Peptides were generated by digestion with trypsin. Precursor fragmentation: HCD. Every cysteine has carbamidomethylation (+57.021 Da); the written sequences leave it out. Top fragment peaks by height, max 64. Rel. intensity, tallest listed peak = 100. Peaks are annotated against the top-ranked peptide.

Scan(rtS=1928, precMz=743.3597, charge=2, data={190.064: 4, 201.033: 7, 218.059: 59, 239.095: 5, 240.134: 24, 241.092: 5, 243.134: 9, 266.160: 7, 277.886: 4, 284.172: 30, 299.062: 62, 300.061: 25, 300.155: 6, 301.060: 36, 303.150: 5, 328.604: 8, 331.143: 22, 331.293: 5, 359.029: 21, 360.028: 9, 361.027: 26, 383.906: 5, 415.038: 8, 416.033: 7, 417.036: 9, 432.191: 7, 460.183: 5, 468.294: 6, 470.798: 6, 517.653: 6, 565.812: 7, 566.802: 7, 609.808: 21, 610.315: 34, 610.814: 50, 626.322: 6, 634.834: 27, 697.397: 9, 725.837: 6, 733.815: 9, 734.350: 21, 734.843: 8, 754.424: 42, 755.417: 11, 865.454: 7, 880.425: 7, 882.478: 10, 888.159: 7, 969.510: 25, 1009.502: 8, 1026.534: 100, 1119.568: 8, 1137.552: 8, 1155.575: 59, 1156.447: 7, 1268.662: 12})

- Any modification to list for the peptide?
  The answer is no.

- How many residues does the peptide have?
  It has 14 residues.

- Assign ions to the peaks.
  284.172 → y2
468.294 → y4
697.397 → y6
754.424 → y7
882.478 → y8
969.510 → y9
1026.534 → y10
1155.575 → y11
1268.662 → y12
634.834 → y12²⁺
218.059 → b2
331.143 → b3
460.183 → b4
266.160 → y2-H2O
865.454 → y8-NH3
1009.502 → y10-NH3
1137.552 → y11-H2O
626.322 → y12-NH3²⁺
190.064 → a2
303.150 → a3
432.191 → a4
734.350 → parent-H2O²⁺
734.843 → parent-NH3²⁺
243.134 → internal-LE
300.155 → internal-LEG

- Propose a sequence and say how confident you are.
  GCLEGSQGTQALHK
Confidence: near certain, 99%